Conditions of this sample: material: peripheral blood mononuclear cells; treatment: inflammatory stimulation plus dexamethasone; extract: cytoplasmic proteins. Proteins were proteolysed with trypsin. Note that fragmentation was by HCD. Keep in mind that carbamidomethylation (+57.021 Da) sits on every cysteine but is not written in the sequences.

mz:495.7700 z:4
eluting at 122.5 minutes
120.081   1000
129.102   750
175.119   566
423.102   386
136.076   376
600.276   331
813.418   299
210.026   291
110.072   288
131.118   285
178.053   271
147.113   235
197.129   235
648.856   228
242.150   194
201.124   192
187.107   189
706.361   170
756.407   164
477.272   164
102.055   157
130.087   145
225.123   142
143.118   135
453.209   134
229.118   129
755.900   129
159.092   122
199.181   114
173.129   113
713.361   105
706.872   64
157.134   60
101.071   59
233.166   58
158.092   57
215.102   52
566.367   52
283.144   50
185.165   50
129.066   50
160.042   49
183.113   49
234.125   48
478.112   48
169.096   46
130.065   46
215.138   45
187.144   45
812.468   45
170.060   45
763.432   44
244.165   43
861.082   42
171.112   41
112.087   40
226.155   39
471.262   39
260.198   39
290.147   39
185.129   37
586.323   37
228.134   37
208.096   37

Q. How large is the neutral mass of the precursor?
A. 1979.051 Da, found by subtracting 1.00728 from the m/z and multiplying the difference by 4.

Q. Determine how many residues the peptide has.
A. Peptide length = 16 residues.

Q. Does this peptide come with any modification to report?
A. No, there is none to report.

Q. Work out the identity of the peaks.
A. 175.119 [y1] | 290.147 [y2] | 453.209 [y3] | 600.276 [y4] | 713.361 [y5] | 648.856 [y10++] | 755.900 [y12++] | 813.418 [y13++] | 242.150 [b2] | 158.092 [y1-NH3] | 225.123 [b2-NH3] | 101.071 [Q immonium] | 102.055 [E immonium] | 112.087 [R-NH3 immonium] | 120.081 [F immonium] | 136.076 [Y immonium] | 756.407 [y12++ iso1]

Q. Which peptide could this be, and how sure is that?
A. LQIDVDGRKEILFYDR
Probability: 99%
Other contenders: -

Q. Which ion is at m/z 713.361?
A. What appears at m/z 713.361 is y5, namely the last 5 residues (LFYDR), charge 1+.